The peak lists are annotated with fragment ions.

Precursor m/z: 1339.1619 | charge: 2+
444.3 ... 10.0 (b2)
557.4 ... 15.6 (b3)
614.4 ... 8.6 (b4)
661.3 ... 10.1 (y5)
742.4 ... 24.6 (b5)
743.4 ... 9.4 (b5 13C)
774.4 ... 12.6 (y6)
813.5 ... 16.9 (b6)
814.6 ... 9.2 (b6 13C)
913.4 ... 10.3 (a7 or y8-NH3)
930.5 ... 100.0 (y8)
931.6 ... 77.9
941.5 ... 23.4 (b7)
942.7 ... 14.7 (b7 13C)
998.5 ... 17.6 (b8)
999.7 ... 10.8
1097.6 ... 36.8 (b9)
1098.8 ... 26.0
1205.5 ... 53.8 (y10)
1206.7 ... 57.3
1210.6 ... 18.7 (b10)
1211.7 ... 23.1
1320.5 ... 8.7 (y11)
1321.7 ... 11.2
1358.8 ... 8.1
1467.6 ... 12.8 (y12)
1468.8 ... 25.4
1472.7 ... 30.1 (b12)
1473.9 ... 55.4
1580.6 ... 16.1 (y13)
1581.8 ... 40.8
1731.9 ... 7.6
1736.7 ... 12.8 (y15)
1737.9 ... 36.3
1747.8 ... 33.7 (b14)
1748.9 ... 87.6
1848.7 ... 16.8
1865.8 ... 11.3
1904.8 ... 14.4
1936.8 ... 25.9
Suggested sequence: (tmt)-DVLGQAQGVLFDC(cam)DGVLWNGER, probability 0.99
PTMs: a TMT 6/10/11-plex tag on the N-terminus and carbamidomethylation on C13
Formula: C114[13C]4H182N31[15N]O37S
Calculated monoisotopic mass: 2676.3169 Da
Matched intensity: 49%
Cleavages seen: 14 of 21
Protein: Chronophin (Pdxp, P60487)
Organism: Mus musculus
Neutral mass: 2676.309 Da
Stretches of unproven order: D1-V2, C13-D14, G15-V16, W18-R22

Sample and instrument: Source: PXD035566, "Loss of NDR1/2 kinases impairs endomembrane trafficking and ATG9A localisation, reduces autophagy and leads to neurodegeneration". Sample: Mus musculus. Recorded for this sample: strain: C57BL/6J background; material: hippocampus; time: postnatal day 20; extract: total proteome (phospho-enrichment flow-through), high-pH reversed-phase fraction; tmt mix: 5 control and 5 Ndr1/2 double knockout hippocampi; fraction: high-pH fraction 4. Digestion of the proteins employed trypsin. For these measurements the instrument was Orbitrap Eclipse and fragmentation was done by CID. Fragment masses are of low resolution, good to about 0.5 m/z.